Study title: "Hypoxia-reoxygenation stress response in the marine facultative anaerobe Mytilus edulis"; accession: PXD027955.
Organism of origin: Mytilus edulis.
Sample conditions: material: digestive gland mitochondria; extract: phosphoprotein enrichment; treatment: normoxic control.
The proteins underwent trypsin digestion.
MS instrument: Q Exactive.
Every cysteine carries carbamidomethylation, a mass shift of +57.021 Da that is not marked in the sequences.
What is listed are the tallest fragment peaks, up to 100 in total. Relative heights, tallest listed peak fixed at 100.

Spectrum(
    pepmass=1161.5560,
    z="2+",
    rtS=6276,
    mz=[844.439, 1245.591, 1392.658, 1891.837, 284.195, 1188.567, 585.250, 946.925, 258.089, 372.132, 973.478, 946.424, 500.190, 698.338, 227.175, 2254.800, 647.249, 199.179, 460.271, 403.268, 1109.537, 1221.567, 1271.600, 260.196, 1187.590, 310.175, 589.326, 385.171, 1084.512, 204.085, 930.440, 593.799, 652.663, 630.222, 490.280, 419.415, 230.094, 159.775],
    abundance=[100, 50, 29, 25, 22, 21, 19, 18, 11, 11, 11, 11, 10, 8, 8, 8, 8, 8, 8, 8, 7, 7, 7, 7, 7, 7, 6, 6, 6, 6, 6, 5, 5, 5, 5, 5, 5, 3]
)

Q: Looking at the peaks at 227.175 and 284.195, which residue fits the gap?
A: The residue mass of glycine (G) is 57.021, which matches the gap of 57.020.

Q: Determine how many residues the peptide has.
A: Residue count: 21.

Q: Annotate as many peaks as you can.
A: y_2 +IK = 260.196, y_4 +AE = 460.271, y_8 = 844.439, y_9 +E = 973.478, y_11 +SQ = 1188.567, y_12 +G = 1245.591, y_13 +F = 1392.658, y_17 = 1891.837, y_17++ = 946.424, b_2 +IL = 227.175, b_3 +G = 284.195, b_8 = 930.440, b_11 +FGS = 1221.567, y_10-NH3 = 1084.512, a_2 = 199.179, int(PC-CO) = 230.094, int(PC) = 258.089, int(PCN) = 372.132, int(EPGT) = 385.171, int(PCNQ) = 500.190, int(PGTEAE) = 585.250, y_17++ isotope = 946.925

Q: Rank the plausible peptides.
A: ILGFPCNQFGSQEPGTEAEIK
Confidence: secure

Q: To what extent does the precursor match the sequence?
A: Calc. m/z 1161.5572, error -1.0 ppm.